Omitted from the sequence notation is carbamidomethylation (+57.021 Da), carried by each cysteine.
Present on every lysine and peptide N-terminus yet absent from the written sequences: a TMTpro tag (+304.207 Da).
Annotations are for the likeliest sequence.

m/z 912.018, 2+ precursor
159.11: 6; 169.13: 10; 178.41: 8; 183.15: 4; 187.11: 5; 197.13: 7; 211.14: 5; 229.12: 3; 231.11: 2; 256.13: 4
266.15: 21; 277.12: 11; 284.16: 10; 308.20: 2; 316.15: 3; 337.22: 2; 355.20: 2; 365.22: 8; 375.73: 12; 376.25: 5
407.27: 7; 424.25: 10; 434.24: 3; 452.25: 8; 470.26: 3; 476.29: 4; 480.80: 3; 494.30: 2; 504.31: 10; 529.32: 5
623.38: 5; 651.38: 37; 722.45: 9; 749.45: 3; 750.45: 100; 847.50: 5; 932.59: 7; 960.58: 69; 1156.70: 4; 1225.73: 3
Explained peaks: 376.25 b1 +A; 504.31 b2 +Q; 651.38 b3 +F; 750.45 b4 +V; 847.50 b5 +P; 960.58 b6 +L; 1156.70 b8 +PV; 277.12 y2-H2O; 1225.73 b9-H2O; 623.38 a3; 722.45 a4; 932.59 a6; 159.11 int(VS-CO); 169.13 int(VP-CO); 183.15 int(PL-CO); 187.11 int(VS); 197.13 int(VP); 211.14 int(PL); 229.12 int(VE); 266.15 int(PVS-H2O); 284.16 int(PVS); 308.20 int(PLP); 316.15 int(SVE); 407.27 int(VPLP); 470.26 int(PVSVS); 494.30 int(PLPVS)
Candidates, best first:
#1 AQFVPLPVSVSVEF (secure, 99%)
Formula: C81[13C]7H136N16[15N]2O23; Monoisotopic mass: 1822.0201 Da; Matched intensity: 82%; Protein match: Alpha-2-HS-glycoprotein (AHSG, P12763); Termini: one end was not made by the enzyme; Order not shown by the fragments: P7-V8, S9-F14

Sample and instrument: The sample under study is from Homo sapiens. Proteins were subjected to digestion with trypsin. Instrument and fragmentation method: Orbitrap Fusion Lumos, HCD.